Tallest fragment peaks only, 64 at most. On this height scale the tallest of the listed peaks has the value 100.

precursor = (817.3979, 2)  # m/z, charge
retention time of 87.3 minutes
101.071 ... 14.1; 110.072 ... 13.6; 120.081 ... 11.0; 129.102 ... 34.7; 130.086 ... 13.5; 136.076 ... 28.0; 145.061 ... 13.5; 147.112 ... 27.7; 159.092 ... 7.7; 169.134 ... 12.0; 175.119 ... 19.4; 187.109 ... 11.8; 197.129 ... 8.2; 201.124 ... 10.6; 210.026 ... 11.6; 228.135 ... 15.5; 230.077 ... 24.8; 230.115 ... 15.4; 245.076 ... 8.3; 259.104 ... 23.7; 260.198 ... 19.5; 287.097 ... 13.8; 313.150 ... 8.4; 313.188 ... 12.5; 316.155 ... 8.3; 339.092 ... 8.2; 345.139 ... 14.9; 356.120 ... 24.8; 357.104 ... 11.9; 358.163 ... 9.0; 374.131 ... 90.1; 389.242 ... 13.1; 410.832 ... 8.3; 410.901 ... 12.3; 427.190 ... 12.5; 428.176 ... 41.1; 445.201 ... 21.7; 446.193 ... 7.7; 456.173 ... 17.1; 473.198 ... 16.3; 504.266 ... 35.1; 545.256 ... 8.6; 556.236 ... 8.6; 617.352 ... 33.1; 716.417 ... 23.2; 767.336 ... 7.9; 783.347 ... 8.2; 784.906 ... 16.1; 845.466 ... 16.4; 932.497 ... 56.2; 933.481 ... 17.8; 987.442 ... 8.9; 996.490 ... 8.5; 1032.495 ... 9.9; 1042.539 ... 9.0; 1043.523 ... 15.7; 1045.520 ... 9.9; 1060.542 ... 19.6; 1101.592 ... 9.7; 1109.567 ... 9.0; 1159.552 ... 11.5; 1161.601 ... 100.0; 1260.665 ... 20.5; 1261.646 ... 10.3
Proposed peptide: SGNDVTQSEVIDELK (99%)
Formula: C67H112N18O29
Calculated monoisotopic mass: 1632.7843 Da
Measured neutral mass: 1632.781 Da
Residues whose order the peaks leave open: S1-G2
Peak assignments: imm. Q at 101.071, y1-H2O+ at 129.102, y1-NH3+ at 130.086, b2+ at 145.061, y1+ at 147.112, int VT at 201.124, int ND at 230.077, int TQ at 230.115, int DE at 245.076, b3+ at 259.104, y2+ at 260.198, int GND at 287.097, int QSE at 345.139, b4-H2O+ at 356.120, b4-NH3+ at 357.104, int IDE at 358.163, b4+ at 374.131, y3+ at 389.242, a5+ at 445.201, b5-NH3+ at 456.173, b5+ at 473.198, y4+ at 504.266, b6-H2O+ at 556.236, y5+ at 617.352, y6+ at 716.417, y7+ at 845.466, y8+ at 932.497, y9-H2O+ at 1042.539, y9-NH3+ at 1043.523, y9+ at 1060.542, y10+ at 1161.601, y11+ at 1260.665

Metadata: The sample comes from Dreissena rostriformis bugensis. Sample details: material: digestive gland. Protein digestion was performed with trypsin. The data come from Q Exactive HF-X.